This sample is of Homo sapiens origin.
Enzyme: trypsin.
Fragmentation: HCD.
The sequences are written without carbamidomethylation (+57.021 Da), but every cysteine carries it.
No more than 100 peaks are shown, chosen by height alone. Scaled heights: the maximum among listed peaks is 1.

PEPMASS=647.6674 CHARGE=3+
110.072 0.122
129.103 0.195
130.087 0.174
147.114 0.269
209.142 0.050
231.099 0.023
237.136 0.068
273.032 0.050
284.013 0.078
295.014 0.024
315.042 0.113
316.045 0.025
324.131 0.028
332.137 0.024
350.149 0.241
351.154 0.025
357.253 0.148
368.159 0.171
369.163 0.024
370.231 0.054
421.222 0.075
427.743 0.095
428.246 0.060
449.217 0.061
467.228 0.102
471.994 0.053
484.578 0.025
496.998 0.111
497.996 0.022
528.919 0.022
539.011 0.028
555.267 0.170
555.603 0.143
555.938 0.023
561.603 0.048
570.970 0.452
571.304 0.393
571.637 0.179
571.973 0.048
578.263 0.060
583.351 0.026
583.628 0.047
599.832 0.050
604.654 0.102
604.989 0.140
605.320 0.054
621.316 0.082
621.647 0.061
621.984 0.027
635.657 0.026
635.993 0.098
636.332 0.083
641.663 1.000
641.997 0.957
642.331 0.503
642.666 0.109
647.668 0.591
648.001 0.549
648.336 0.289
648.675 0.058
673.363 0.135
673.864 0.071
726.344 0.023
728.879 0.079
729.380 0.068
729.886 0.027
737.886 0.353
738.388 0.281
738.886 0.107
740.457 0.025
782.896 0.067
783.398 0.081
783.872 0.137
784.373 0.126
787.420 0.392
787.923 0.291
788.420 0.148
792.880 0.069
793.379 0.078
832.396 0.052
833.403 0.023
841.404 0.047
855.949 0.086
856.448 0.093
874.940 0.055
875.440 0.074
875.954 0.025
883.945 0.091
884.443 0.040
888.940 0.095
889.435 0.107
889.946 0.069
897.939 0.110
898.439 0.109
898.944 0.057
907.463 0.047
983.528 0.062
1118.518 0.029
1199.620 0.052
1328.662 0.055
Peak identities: y1 = 147.114, y3 = 357.253, y5 = 583.351, y6^2 = 370.231, y7^2 = 427.743, y8 = 983.528, y10^2 = 599.832, y11^2 = 673.363, y12^2 = 737.886, y13^2 = 787.420, y14^2 = 855.949, y14^3 = 570.970, y15^3 = 604.654, b2 = 231.099, b3 = 368.159, b4 = 467.228, b13^2 = 792.880, b14^2 = 841.404, b15^2 = 897.939, y1-18 = 129.103, y1-17 = 130.087, y12-18^2 = 728.879, b3-18 = 350.149, b4-18 = 449.217, b5-18 = 578.263, b13-18^2 = 783.872, b14-18^2 = 832.396, b15-18^2 = 888.940, parent-18^3 = 641.663, parent^3 = 647.668, internal HV-28 = 209.142, internal HV = 237.136, imm. H = 110.072, b3-18 iso1 = 351.154, b3 iso1 = 369.163, y7^2 iso1 = 428.246, y14^3 iso1 = 571.304, y14^3 iso2 = 571.637, y14^3 iso3 = 571.973, y15^3 iso1 = 604.989, y15^3 iso2 = 605.320, parent-18^3 iso1 = 641.997, parent-18^3 iso2 = 642.331, parent-18^3 iso3 = 642.666, parent^3 iso1 = 648.001, parent^3 iso2 = 648.336, parent^3 iso3 = 648.675, y11^2 iso1 = 673.864, y12-18^2 iso1 = 729.380, y12-18^2 iso2 = 729.886, y12^2 iso1 = 738.388, y12^2 iso2 = 738.886, b13-18^2 iso1 = 784.373, y13^2 iso1 = 787.923, y13^2 iso2 = 788.420, b13^2 iso1 = 793.379, y14^2 iso1 = 856.448, b15-18^2 iso1 = 889.435, b15^2 iso1 = 898.439, b15^2 iso2 = 898.944
Match: ETHVEFSKEDRPEPIK 99%
PTMs: none; Calculated mass: 1939.9640 Da; Cleavages seen: 13 of 15; Order not fixed by the main ion series: S7-K8, P12-E13